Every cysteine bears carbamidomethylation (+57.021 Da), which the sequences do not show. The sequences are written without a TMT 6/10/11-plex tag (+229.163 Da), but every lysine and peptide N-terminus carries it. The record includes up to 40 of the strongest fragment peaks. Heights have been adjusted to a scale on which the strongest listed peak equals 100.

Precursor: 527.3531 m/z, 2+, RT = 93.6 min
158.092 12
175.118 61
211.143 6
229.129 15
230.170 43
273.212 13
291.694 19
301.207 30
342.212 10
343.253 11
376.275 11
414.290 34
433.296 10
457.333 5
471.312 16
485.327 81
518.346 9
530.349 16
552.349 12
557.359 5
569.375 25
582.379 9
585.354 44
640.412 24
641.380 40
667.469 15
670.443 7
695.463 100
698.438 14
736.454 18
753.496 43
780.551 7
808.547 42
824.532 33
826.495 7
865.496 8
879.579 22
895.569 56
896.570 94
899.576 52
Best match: ALAPLLAR (0.99)
Formula: C46[13C]4H89N12[15N]O11; Calculated monoisotopic mass: 1052.6909 Da; Error: +0.7 ppm; Intensity explained: 57%; Protein's organism: Felis catus
Fragment assignments:
175.118: y1
569.375: y5
640.412: y6
753.496: y7
301.207: b1
414.290: b2
485.327: b3
582.379: b4
695.463: b5
808.547: b6
879.579: b7
158.092: y1-NH3
229.129: y2-NH3
342.212: y3-NH3
552.349: y5-NH3
273.212: a1
457.333: a3
667.469: a5
780.551: a6
518.346: precursor-H2O^2
211.143: int PL
230.170: intact tag

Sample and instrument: The sample was prepared from Felis catus. Recorded for this sample: material: kidney cortex. Enzyme: trypsin. The spectra were recorded on Orbitrap Fusion Lumos.